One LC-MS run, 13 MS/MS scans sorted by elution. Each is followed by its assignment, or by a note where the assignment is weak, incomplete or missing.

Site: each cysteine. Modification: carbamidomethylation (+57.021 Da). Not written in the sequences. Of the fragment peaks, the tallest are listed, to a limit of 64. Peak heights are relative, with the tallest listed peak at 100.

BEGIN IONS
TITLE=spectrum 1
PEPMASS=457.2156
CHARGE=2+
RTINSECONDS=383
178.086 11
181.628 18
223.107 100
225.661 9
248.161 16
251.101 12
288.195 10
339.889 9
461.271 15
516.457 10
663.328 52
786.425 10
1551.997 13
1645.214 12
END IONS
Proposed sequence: SYSDVNTK
Confidence: 90%
Formula: C38H60N10O16
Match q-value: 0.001
Organism: Saccharomyces cerevisiae
Marked peaks:
223.107,a2
663.328,y6
248.161,y2
461.271,y4
251.101,b2

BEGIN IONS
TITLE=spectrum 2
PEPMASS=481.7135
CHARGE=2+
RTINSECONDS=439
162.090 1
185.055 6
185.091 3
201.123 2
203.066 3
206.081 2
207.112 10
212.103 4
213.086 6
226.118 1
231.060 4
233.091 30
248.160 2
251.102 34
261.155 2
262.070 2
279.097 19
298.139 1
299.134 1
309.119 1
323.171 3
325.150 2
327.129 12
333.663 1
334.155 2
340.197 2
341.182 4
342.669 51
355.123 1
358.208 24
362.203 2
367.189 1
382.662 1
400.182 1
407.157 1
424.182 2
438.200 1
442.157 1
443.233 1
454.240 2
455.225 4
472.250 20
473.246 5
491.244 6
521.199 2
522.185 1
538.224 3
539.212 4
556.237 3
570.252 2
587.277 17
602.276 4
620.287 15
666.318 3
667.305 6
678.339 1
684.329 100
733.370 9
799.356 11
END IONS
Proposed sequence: YDPDNPNK
Confidence: 99%
Formula: C41H59N11O16
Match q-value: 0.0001
Organism: Saccharomyces cerevisiae
Marked peaks:
684.329,y6
342.669,y6^2
251.102,a2
358.208,y3
472.250,y4
279.097,b2
587.277,y5
327.129,internal PDN
799.356,y7
667.305,y6-17
213.086,internal DP
455.225,y4-17
341.182,y3-17
212.103,internal NP
666.318,y6-18
538.224,internal PDNPN
185.091,internal DP-28
340.197,y3-18
334.155,y6-17^2
261.155,y2
454.240,y4-18
424.182,internal PDNP
570.252,y5-17
400.182,y7^2
442.157,internal DPDN
333.663,y6-18^2

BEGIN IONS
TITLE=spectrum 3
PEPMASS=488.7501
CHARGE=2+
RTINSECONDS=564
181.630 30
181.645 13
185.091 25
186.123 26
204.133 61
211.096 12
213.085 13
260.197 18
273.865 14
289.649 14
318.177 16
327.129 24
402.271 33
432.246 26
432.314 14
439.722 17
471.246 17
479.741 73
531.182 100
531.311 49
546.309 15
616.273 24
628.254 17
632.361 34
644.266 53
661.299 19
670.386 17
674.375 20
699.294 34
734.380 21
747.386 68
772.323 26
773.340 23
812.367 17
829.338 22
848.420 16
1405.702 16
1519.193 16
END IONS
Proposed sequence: QTDTEAAIK
Confidence: 99%
Formula: C40H69N11O17
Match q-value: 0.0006
Organism: Saccharomyces cerevisiae
Marked peaks:
479.741,precursor-18^2
747.386,y7
531.311,y5
699.294,b7-18
632.361,y6
402.271,y4
327.129,b3-18
260.197,y2
628.254,b6-18
812.367,b8-18
213.085,b2-17

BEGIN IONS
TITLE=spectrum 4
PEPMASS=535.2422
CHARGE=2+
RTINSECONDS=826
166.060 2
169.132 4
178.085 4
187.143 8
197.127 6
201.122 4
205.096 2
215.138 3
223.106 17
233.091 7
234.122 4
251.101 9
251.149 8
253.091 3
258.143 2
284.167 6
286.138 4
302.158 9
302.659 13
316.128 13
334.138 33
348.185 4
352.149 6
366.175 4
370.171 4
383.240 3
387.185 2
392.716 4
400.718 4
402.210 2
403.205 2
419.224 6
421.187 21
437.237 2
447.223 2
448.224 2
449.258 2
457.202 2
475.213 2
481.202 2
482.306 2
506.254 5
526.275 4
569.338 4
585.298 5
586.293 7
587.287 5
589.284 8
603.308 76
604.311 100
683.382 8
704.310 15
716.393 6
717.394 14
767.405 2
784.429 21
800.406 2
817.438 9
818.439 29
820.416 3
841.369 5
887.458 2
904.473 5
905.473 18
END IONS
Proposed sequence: DIHDWNNR
Confidence: 90%
Formula: C45H64N16O15
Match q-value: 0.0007
Organism: Saccharomyces cerevisiae
Marked peaks:
421.187,y6^2
704.310,y5
589.284,y4
841.369,y6
201.122,a2
366.175,b3
403.205,y3
481.202,b4
Probable second peptide in the scan: YSTLPSANSK [z=2] - b2 251.101, y3 348.185, b3 352.149, y4 419.224, y5 506.254, y6 603.308, y7 716.393, y8 817.438, y9 904.473

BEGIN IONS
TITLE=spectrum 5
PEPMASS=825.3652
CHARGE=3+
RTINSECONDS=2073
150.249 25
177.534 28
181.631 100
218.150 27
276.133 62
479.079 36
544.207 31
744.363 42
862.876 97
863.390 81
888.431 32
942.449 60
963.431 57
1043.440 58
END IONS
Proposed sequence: FGALCSNPSCPFGHPTPANEDAK
Confidence: 90%
Formula: C106H156N30O35S2
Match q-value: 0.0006
Organism: Saccharomyces cerevisiae
Marked peaks:
862.876,y16^2
276.133,b3
942.449,y9
1043.440,y19^2
963.431,y18^2
744.363,y7
218.150,y2

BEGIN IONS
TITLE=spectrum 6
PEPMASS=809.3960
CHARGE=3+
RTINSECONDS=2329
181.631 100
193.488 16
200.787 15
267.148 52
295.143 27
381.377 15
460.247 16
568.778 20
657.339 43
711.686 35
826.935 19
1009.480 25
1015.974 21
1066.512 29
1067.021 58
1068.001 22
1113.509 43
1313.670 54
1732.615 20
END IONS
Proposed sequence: FFTEQVSHHPPISATWTESPK
Confidence: 60%
Marked peaks:
1067.021,y19^2+i
1313.670,y12
267.148,a2
1113.509,b9
657.339,y12^2
1066.512,y19^2
295.143,b2

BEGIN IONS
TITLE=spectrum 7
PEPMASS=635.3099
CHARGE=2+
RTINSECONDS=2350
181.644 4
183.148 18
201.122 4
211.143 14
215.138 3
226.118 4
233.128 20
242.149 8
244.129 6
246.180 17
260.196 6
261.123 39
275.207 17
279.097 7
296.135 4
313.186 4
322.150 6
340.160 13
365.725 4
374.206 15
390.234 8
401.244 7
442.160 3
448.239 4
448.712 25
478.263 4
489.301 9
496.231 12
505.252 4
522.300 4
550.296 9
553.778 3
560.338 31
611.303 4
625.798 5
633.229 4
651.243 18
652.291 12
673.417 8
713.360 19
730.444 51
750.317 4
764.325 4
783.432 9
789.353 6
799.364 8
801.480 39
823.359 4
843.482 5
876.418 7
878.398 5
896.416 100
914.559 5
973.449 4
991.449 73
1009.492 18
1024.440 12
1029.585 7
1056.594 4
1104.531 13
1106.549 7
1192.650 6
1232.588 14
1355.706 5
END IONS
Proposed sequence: YPLPGMYSDVK
Confidence: 99%
Formula: C59H88N12O17S
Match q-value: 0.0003
Organism: Saccharomyces cerevisiae
Marked peaks:
896.416,y8
261.123,b2
448.712,y8^2
233.128,a2
1009.492,y9
651.243,internal PGMYSD
246.180,y2
374.206,b3
1024.440,b9
799.364,y7
1106.549,y10
878.398,y8-18
505.252,y9^2
448.239,y4
611.303,y5
553.778,y10^2
Probable second peptide in the scan: TTHPLYYDIAGIAVDKK [z=3] - y2 275.207, b3 340.160, y3 390.234, y4 489.301, b5 550.296, y5 560.338, b6 713.360, y7 730.444, y8 801.480, b7 876.418, y9 914.559, b8 991.449, y10 1029.585, b9 1104.531, y11 1192.650, b11 1232.588

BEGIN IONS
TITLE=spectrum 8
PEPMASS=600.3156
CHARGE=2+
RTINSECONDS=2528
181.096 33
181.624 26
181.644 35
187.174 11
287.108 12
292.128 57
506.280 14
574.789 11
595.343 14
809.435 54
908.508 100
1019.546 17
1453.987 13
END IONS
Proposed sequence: YQVVDISTFK
Confidence: 90%
Formula: C56H86N12O17
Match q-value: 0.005
Organism: Saccharomyces cerevisiae
Marked peaks:
908.508,y8
292.128,b2
809.435,y7
1019.546,y9-17
595.343,y5

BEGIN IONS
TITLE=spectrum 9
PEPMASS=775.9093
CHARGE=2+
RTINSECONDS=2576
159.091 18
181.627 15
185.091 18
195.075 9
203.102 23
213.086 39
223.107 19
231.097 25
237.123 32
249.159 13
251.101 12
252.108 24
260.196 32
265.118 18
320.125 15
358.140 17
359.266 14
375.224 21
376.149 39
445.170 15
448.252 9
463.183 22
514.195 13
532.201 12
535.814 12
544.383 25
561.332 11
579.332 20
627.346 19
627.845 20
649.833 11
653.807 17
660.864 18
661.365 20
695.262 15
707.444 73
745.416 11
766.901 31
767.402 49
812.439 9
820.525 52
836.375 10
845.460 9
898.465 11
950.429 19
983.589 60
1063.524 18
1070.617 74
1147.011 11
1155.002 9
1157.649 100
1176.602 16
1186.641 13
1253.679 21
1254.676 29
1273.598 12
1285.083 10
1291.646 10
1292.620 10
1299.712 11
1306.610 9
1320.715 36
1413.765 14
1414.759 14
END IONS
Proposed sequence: HNLNDLENIIVEK
Confidence: 99%
Formula: C67H111N19O23
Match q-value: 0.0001
Organism: Saccharomyces cerevisiae
Marked peaks:
767.402,precursor-17^2
766.901,precursor-18^2
252.108,b2
375.224,y3
950.429,b8
1063.524,b9
1176.602,b10
1414.759,y12+i
1413.765,y12
1186.641,y10
1299.712,y11
836.375,b7

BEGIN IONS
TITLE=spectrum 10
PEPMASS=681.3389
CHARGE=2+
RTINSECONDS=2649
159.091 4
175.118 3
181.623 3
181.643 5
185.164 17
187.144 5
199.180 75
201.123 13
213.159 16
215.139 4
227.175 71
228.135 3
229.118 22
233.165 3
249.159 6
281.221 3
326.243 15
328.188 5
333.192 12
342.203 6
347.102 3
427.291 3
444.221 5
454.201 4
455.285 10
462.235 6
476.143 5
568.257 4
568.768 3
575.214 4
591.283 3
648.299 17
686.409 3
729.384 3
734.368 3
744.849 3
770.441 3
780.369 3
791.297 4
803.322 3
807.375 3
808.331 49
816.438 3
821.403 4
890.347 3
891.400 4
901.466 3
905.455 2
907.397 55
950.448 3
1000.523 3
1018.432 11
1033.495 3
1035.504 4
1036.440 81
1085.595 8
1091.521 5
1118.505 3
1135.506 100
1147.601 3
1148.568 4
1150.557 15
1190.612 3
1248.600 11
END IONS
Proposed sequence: LLVEVCGEEWK
Confidence: 99%
Formula: C61H96N14O19S
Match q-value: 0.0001
Organism: Saccharomyces cerevisiae
Marked peaks:
1135.506,y9
1036.440,y8
199.180,a2
227.175,b2
907.397,y7
808.331,y6
229.118,internal VE
648.299,y5
185.164,internal LV-28
213.159,internal LV
326.243,b3
201.123,internal VE-28
333.192,y2
1248.600,y10
1018.432,y8-18
455.285,b4
342.203,internal LVE
462.235,y3
476.143,internal CGEE
444.221,y3-18
328.188,internal VEV
454.201,y7^2
791.297,y6-17
159.091,immonium W
568.257,y9^2
591.283,y4
347.102,internal CGE
427.291,a4

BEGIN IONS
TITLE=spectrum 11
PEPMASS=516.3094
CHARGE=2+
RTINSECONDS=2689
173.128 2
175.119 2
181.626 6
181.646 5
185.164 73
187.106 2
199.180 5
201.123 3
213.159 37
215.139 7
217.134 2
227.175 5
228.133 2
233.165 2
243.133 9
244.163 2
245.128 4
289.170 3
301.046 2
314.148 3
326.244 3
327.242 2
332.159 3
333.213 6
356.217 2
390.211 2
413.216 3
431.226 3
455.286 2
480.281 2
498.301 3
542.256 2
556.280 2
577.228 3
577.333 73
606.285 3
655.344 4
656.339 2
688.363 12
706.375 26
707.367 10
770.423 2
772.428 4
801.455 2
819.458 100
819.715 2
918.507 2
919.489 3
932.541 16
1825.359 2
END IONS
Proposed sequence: VLLEPFSVK
Confidence: 99%
Formula: C50H82N10O13
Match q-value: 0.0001
Organism: Saccharomyces cerevisiae
Marked peaks:
819.458,y7
185.164,a2
577.333,y5
213.159,b2
706.375,y6
932.541,y8
688.363,y6-18
243.133,internal LE
215.139,internal LE-28
333.213,y3
199.180,internal LL-28
227.175,internal LL
245.128,internal PF
332.159,internal PFS
326.244,b3
431.226,internal PFSV
314.148,internal PFS-18
289.170,y5^2
801.455,y7-18
480.281,y4
217.134,internal PF-28
187.106,internal SV
455.286,b4
356.217,internal LLE

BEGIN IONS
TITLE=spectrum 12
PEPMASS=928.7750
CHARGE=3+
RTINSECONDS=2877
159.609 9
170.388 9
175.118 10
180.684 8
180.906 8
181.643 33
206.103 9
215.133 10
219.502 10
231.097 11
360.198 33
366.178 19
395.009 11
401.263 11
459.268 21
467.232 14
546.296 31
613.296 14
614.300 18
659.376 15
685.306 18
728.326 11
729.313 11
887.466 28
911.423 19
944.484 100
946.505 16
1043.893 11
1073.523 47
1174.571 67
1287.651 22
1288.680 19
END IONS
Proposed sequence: EHVLSMSNDGLDAQLTEGGGNLSVGQR
Confidence: 90%
Formula: C113H186N36O44S
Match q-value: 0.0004
Organism: Saccharomyces cerevisiae
Marked peaks:
944.484,y10
1174.571,y12
1073.523,y11
360.198,y3
546.296,y5
887.466,y9
1287.651,y13
459.268,y4
366.178,b3
685.306,b13^2
659.376,y6
231.097,internal TE
175.118,y1

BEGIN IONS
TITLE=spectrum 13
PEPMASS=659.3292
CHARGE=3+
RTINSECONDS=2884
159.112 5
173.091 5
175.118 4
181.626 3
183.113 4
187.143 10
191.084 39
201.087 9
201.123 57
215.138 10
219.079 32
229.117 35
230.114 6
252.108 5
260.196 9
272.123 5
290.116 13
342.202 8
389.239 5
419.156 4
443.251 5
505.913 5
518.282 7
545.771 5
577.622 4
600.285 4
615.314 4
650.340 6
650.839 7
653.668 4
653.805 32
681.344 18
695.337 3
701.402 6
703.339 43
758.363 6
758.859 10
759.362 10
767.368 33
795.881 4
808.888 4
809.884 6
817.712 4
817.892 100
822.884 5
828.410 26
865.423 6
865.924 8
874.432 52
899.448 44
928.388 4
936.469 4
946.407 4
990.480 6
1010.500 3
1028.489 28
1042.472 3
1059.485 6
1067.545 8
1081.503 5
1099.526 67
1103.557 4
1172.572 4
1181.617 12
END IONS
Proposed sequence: DLLTQVSEEQEMELRR
Confidence: 90%
Formula: C81H138N24O31S
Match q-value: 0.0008
Organism: Saccharomyces cerevisiae
Marked peaks:
817.892,y13^2
201.123,a2
874.432,y14^2
703.339,y11^2
229.117,b2
767.368,y12^2
653.805,y10^2
759.362,y12-17^2+i
215.138,internal LT
758.859,y12-17^2
187.143,internal LT-28
865.924,y14-17^2
342.202,b3
230.114,internal TQ
865.423,y14-18^2
758.363,y12-18^2
545.771,y8^2
443.251,b4
175.118,y1
808.888,y13-18^2
Probable second peptide in the scan: SMAEAFYEELK [z=2] - b2 219.079, y2 260.196, b3 290.116, y3 389.239, b4 419.156, y4 518.282, y5 681.344, y6 828.410, y7 899.448, y8 1028.489, y9 1099.526

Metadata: Taxon: Saccharomyces cerevisiae. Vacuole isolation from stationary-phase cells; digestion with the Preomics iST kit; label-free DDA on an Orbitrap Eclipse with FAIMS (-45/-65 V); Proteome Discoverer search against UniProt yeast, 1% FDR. Sample details: strain: BY4741; material: isolated vacuoles; genotype: vps35 deletion; time: stationary phase. The enzyme used for digestion was trypsin. Spectra were recorded on Orbitrap Eclipse using HCD fragmentation.